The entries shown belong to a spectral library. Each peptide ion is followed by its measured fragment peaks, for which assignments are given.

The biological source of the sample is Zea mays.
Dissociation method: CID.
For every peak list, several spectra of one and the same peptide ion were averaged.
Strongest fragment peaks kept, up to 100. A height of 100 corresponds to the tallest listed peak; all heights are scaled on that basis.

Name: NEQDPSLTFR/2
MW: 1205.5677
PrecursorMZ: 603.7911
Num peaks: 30
216.0935 4 a2
244.0875 6 b2
322.1808 4 y2
338.0923 4
355.1186 5 b3-17
360.6996 4 y6(2+)
372.1452 6 b3
383.1132 6
423.2275 12 y3
453.1170 3
470.1436 4 b4-17
473.2358 4 y8-18(2+)
482.2411 3 y8(2+)
487.1705 8 b4
536.3104 8 y4
551.7536 4
578.2532 4
586.7582 3
594.7785 3 parent-18(2+)
595.2689 3 parent-17(2+)
623.3407 12 y5
702.3826 4 y6-18
703.3706 4 y6-17
720.3925 100 y6
835.4187 45 y7
845.4023 3
946.4505 8 y8-17
963.4756 36 y8
1085.4818 2
1102.5018 14
Confidence: 99%

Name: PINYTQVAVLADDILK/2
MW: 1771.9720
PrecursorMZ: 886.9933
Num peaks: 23
325.1813 50 b3
460.2484 16 a4
488.2439 52 b4
488.3014 12 y4
589.2922 41 b5
606.2830 23
674.3615 51 y6
699.3371 17 b6-18
700.3344 19
717.3459 62 b6
717.4184 16
776.3917 12
781.9195 18 y14(2+)
787.4431 62 y7
816.4151 71 b7
816.4801 10
877.9781 27 parent-18(2+)
878.4731 43 parent-17(2+)
957.5476 100 y9
986.5161 26 b9
1056.6183 43 y10
1184.6781 30 y11
1285.7159 30 y12
Confidence: 99%

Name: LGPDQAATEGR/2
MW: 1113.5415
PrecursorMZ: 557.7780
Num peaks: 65
213.0809 4 int(PD)
232.1356 4 y2
271.1031 2
284.1143 2
287.1282 4
337.1787 3
341.1367 9 int(PDQ)
358.1666 3 y7-17(2+)
361.1779 6 y3
370.1650 3
381.1295 1
383.1839 7 b4
398.1598 11 int(GPDQ)
412.1758 5 int(PDQA)
444.2084 1 y4-18
449.1975 2
451.1872 2
452.1693 4
462.2228 28 y4
463.7127 3 y9-18(2+)
464.2048 13 y9-17(2+)
466.2187 4
470.1979 3
472.7166 100 y9(2+)
483.2093 3 int(PDQAA)
483.2524 4 a5
492.2228 9 y10-18(2+)
492.7136 7 y10-17(2+)
494.2151 5 b5-17
501.2269 50 y10(2+)
511.2405 10 b5
526.2484 1
533.2599 57 y5
537.2538 3
539.7569 2
540.2346 5
543.2361 1
547.2373 3
548.7644 5 parent-18(2+)
549.2623 8 parent-17(2+)
554.2820 3 a6
565.2550 7 b6-17
567.2601 1
582.2803 6 b6
604.2945 78 y6
624.2498 2
641.2749 2
653.3237 4 b7
654.3192 3 b7 isotope
714.3364 3 y7-18
715.3269 13 y7-17
732.3514 51 y7
736.3464 2 b8-18
812.3425 1
829.3712 2 y8-18
830.3559 6 y8-17
840.3314 2
847.3792 43 y8
850.3691 2
857.3615 3
858.3460 2
883.4035 5 b9
940.4329 1 b10
944.4305 24 y9
1001.4508 25 y10
Confidence: 99%

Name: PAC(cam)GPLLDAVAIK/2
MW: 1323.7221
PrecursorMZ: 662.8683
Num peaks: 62
301.1265 21 a3
329.1223 45 b3
331.2286 23 y3
359.1504 8
386.1433 22 b4
430.2964 12 y4
439.2519 10 int(PLLD)
448.7148 14
452.2820 8
454.2271 9
470.2920 26 y9(2+)
497.7477 17
501.3322 23 y5
513.2830 12
549.2934 20
578.8146 48 y11(2+)
596.2796 25 b6
609.3520 12 int(PLLDAV)
614.3346 24 y12(2+)
616.3600 38 y6
619.3287 10
631.2789 12
636.3280 7
638.3793 9
639.3453 7
641.3585 7
654.8559 7
657.2924 6
666.3719 12
680.3894 8
681.3617 20 a7
691.3141 10
709.3649 35 b7
729.4444 30 y7
778.3823 7
788.3608 74
790.4372 21
806.3732 9 b8-18
824.3850 28 b8
827.3983 9
828.3847 5
842.5218 24 y8
850.4906 11
852.4799 10
859.3993 33
861.4719 18
868.4327 5
895.4252 43 b9
898.4438 10
939.5775 80 y9
972.4766 46
994.4940 28 b10
996.5972 100 y10
999.6167 6
1047.5085 4 b11-18
1065.5297 29 b11
1109.5563 12
1121.6019 7
1156.6281 33 y11
1157.6318 45 y11 isotope
1179.6146 5
1227.6625 26 y12
Confidence: 99%